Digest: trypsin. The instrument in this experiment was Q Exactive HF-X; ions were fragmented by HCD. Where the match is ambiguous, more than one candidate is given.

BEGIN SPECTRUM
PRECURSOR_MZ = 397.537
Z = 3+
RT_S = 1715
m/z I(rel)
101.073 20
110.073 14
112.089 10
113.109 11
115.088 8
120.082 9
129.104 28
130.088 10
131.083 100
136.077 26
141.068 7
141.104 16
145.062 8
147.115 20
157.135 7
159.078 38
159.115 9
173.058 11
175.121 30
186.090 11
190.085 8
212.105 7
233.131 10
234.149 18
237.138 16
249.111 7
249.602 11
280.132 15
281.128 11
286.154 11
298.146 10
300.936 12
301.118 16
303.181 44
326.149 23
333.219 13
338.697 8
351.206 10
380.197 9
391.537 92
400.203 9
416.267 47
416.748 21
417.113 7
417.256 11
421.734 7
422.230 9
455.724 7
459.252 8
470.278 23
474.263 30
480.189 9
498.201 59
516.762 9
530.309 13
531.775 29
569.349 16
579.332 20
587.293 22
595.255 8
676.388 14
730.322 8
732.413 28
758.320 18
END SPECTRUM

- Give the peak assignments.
  175.121 -> y1, 303.181 -> y2, 416.267 -> y3, 579.332 -> y4, 676.388 -> y5, 338.697 -> y5++, 416.748 -> y6++, 474.263 -> y7++, 531.775 -> y8++, 286.154 -> y2-NH3, 498.201 -> b4-NH3, 249.111 -> b4-H2O++, 249.602 -> b4-NH3++, 595.255 -> b5-NH3, 758.320 -> b6-NH3, 101.073 -> a1, 391.537 -> prec-H2O+++, 112.089 -> imm R-NH3, 136.077 -> imm Y

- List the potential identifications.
  QDDRPYLQR
P(correct): 0.90

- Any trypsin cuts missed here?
  No missed sites.

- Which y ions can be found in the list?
  y1, y2, y3, y4, y5, y6, y7 and y8.